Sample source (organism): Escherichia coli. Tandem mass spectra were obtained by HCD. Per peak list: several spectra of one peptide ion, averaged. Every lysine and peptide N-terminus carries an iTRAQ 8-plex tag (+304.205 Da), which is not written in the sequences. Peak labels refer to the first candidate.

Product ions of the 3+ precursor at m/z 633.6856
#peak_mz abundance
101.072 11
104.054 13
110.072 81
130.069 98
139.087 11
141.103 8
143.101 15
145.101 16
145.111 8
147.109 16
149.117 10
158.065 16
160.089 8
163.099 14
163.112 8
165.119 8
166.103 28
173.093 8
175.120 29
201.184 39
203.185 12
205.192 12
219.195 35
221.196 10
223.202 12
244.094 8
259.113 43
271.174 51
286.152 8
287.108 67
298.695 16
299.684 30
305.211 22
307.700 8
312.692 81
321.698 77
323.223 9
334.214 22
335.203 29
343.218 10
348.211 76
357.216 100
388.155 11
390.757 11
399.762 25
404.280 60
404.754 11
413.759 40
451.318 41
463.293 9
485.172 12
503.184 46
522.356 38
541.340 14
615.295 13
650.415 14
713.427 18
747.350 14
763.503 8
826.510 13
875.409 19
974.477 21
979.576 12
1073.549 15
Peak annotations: 357.216 [b4²⁺]; 110.072 [H immonium]; 312.692 [b3-H2O²⁺]; 321.698 [b3²⁺]; 348.211 [b4-H2O²⁺]; 404.280 [b1]; 271.174 [b2²⁺]; 413.759 [b5²⁺]; 175.120 [y1]; 305.211 [cleaved tag]; 974.477 [y8]; 875.409 [y7]; 713.427 [b4]; 145.101 [int. TA-CO]; 1073.549 [y9]; 541.340 [b2]; 747.350 [y6]; 826.510 [b5]; 615.295 [y5-NH3]; 104.054 [M immonium]; 404.754 [b5-H2O²⁺]; 101.072 [Q immonium]; 463.293 [b6²⁺]; 286.152 [y2-NH3]; 173.093 [int. TA]; 244.094 [int. QD]
Ranking:
1. VHTAIVVQDPTMQR (high)
Chemical formula: C75[13C]7H139N24[15N]O24S; Theoretical neutral mass: 1898.0351 Da; Organism: Escherichia coli; Order taken from the database: D9-Q13